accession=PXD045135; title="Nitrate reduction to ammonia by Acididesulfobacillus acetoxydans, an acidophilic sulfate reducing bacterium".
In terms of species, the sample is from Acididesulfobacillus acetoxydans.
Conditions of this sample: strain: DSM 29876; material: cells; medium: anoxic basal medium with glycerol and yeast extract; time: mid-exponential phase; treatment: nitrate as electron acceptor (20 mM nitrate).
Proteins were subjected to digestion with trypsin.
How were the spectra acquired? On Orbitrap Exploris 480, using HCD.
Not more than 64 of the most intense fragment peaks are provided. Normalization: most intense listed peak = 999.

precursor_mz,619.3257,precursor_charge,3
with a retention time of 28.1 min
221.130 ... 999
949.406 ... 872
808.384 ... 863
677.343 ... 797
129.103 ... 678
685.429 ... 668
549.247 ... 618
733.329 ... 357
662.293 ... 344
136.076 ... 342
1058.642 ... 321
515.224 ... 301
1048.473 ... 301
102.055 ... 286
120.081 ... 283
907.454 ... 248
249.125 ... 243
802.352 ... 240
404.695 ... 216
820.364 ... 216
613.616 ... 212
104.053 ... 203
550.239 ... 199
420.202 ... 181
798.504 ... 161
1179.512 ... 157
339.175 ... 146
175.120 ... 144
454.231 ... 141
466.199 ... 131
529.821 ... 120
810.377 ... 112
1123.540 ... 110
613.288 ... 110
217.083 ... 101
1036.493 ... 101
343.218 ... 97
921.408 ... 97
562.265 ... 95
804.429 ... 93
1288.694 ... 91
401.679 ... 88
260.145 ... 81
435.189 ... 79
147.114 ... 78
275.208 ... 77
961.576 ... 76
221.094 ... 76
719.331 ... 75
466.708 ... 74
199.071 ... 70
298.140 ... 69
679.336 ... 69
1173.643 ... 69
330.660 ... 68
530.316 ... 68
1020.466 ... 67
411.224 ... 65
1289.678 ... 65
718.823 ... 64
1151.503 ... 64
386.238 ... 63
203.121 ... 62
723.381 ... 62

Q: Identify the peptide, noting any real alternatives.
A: TFYGVDDPYLPEAIKK
Confidence in the match: 0.99

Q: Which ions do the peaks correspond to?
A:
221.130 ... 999 a2
949.406 ... 872 unknown
808.384 ... 863 unknown
677.343 ... 797 unknown
129.103 ... 678 y1-18
685.429 ... 668 y6
549.247 ... 618 unknown
733.329 ... 357 unknown
662.293 ... 344 unknown
136.076 ... 342 imm(Y)
1058.642 ... 321 y9
515.224 ... 301 unknown
1048.473 ... 301 unknown
102.055 ... 286 imm(E)
120.081 ... 283 imm(F)
907.454 ... 248 unknown
249.125 ... 243 b2
802.352 ... 240 unknown
404.695 ... 216 unknown
820.364 ... 216 unknown
613.616 ... 212 unknown
104.053 ... 203 unknown
550.239 ... 199 unknown
420.202 ... 181 unknown
798.504 ... 161 y7
1179.512 ... 157 unknown
339.175 ... 146 unknown
175.120 ... 144 unknown
454.231 ... 141 unknown
466.199 ... 131 unknown
529.821 ... 120 y9^2+
810.377 ... 112 unknown
1123.540 ... 110 unknown
613.288 ... 110 unknown
217.083 ... 101 unknown
1036.493 ... 101 unknown
343.218 ... 97 y6^2+
921.408 ... 97 unknown
562.265 ... 95 unknown
804.429 ... 93 y14^2+
1288.694 ... 91 y11
401.679 ... 88 unknown
260.145 ... 81 unknown
435.189 ... 79 int YGVD
147.114 ... 78 y1
275.208 ... 77 y2
961.576 ... 76 y8
221.094 ... 76 unknown
719.331 ... 75 unknown
466.708 ... 74 unknown
199.071 ... 70 unknown
298.140 ... 69 int PEA
679.336 ... 69 unknown
1173.643 ... 69 y10
330.660 ... 68 unknown
530.316 ... 68 unknown
1020.466 ... 67 unknown
411.224 ... 65 int LPEA
1289.678 ... 65 unknown
718.823 ... 64 unknown
1151.503 ... 64 unknown
386.238 ... 63 unknown
203.121 ... 62 unknown
723.381 ... 62 unknown
Likely interfering peptide: RQDDFASEVMKEMNR/3 at m/z 619.29, with y1 (175.120), y3 (420.202), b4 (515.224), y4 (549.247), b5 (662.293), y5 (677.343), b6 (733.329), y6 (808.384), b7 (820.364), y7 (907.454), b8 (949.406), y8 (1036.493), b9 (1048.473), b10 (1179.512)